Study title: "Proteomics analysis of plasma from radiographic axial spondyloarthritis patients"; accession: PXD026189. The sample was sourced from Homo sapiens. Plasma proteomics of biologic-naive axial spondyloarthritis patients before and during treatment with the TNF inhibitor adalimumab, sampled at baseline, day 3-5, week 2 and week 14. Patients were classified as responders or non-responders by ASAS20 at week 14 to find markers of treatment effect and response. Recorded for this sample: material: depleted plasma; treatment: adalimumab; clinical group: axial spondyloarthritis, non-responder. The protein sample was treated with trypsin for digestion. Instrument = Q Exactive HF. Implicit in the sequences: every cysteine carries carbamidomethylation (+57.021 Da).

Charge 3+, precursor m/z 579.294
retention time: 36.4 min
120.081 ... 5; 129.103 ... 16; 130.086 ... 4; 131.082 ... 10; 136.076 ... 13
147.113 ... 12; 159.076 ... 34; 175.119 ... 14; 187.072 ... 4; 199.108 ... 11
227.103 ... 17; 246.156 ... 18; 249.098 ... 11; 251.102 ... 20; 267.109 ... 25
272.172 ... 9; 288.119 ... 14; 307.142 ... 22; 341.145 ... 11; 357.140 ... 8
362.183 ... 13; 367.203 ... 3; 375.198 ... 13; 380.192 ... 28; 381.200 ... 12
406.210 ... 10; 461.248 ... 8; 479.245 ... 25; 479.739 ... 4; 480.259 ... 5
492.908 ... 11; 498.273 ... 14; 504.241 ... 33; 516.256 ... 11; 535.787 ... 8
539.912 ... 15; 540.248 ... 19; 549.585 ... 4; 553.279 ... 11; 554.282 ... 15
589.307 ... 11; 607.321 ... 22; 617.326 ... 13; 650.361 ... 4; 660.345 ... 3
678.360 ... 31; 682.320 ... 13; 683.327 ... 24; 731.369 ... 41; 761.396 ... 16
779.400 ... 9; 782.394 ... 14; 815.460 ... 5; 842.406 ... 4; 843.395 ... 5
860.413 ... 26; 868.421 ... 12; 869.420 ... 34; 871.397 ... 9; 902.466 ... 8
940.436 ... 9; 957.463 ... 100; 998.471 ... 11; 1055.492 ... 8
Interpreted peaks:
m/z 175.119: y1 +R
m/z 246.156: y2 +A
m/z 375.198: y3 +E
m/z 504.241: y4 +Q[+0.9840]
m/z 617.326: y5 +L
m/z 731.369: y6 +N
m/z 860.413: y7 +E
m/z 957.463: y8 +P
m/z 267.109: b2 +EH
m/z 380.192: b3 +L
m/z 607.321: b5 +VQ
m/z 678.360: b6 +A
m/z 779.400: b7 +T
m/z 842.406: y7-H2O
m/z 940.436: y8-NH3
m/z 249.098: b2-H2O
m/z 362.183: b3-H2O
m/z 461.248: b4-H2O
m/z 589.307: b5-H2O
m/z 660.345: b6-H2O
m/z 761.396: b7-H2O
m/z 381.200: b7-H2O^2
m/z 650.361: a6
m/z 199.108: internal TP
m/z 227.103: internal PE
m/z 341.145: internal PEN
What it could be:
1. EHLVQATPENLQ[+0.9840]EAR (confidence 99%)
PTMs: deamidation on Q12
Calculated mass: 1734.8537 Da
Bonds covered: 12 of 14
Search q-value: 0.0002
Protein: Inter-alpha-trypsin inhibitor heavy chain H3 (ITIH3, Q06033)
Taxon: Homo sapiens
Neutral mass: 1734.860 Da